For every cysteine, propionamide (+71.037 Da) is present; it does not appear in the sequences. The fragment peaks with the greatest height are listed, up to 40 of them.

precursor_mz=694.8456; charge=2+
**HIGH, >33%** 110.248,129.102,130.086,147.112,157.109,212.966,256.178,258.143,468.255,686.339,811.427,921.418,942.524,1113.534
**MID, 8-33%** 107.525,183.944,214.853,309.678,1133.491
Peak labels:
y_1 +K	147.112
b_2 +RV	256.178
b_4 +PD	468.255
b_7 +ITE	811.427
b_9 +CQ	1113.534
y_1-18	129.102
y_1-17	130.086
y_2-18	258.143
Peptide candidates: {"RVPDITECQEK": "99%"}
Modifications: only the fixed ones
Chemical formula: C57H97N17O21S
Error: +0.1 ppm
Bonds covered: 5 of 10
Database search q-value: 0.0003
Source protein: NADH dehydrogenase [ubiquinone] 1 beta subcomplex subunit 10 (NDUFB10, Q02373)
Location: 70-80
Protein's organism: Bos taurus
Neutral mass: 1387.677 Da

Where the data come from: Species: Bos taurus. Recorded for this sample: strain: German Holstein; material: kidney cortex and medulla; medium: total mixed ration, 15% crude protein. The enzyme used for digestion was trypsin. The instrument used was Q Exactive HF.